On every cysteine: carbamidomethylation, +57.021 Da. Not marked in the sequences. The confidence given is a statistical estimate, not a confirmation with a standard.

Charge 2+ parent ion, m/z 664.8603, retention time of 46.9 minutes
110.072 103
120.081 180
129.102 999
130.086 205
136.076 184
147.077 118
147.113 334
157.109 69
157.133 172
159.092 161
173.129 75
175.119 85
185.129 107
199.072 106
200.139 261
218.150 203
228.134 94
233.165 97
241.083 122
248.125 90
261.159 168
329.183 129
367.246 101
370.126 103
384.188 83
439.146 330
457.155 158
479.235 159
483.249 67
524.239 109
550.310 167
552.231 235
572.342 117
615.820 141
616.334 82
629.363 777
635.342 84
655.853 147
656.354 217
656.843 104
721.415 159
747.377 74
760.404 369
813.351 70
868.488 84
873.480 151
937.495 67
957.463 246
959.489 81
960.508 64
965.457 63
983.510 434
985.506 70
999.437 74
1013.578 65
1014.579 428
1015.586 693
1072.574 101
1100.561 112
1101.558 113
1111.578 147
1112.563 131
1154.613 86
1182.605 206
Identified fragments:
- 147.113: y_1 +K
- 218.150: y_2 +A
- 367.246: b_3 +RPL
- 721.415: b_6 +PAW
- 868.488: b_7 +F
- 983.510: b_8 +D
- 1111.578: b_9 +Q
- 1182.605: b_10 +A
- 129.102: y_1-H2O
- 130.086: y_1-NH3
- 200.139: y_2-H2O
- 329.183: y_3-NH3
- 483.249: b_8-H2O^2
- 1154.613: a_10
- 655.853: parent-H2O^2
- 120.081: imm. F
- 159.092: imm. W
- 656.354: parent-H2O^2 iso1
What it could be:
  RPLPAWFDQAK - 99%
Modifications: none | Calculated monoisotopic mass: 1327.7037 Da | Intensity explained: 36% | Protein: Plasma alpha-L-fucosidase (Fuca2, Q99KR8) | Location: 38-48 | Species: Mus musculus | Stretches of unproven order: R1-L3, P4-W6

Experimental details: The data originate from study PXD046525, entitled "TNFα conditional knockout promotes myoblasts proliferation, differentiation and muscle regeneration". Species of origin: Mus musculus. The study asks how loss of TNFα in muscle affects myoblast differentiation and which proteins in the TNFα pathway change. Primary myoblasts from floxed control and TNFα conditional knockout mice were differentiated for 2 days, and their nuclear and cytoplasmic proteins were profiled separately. The sample: material: primary myoblasts; genotype: floxed control (Tnf flox); time: 2 days differentiation; extract: cytoplasmic protein fraction. Protease for the digest: trypsin. MS/MS on Orbitrap Exploris 480, fragmentation by HCD.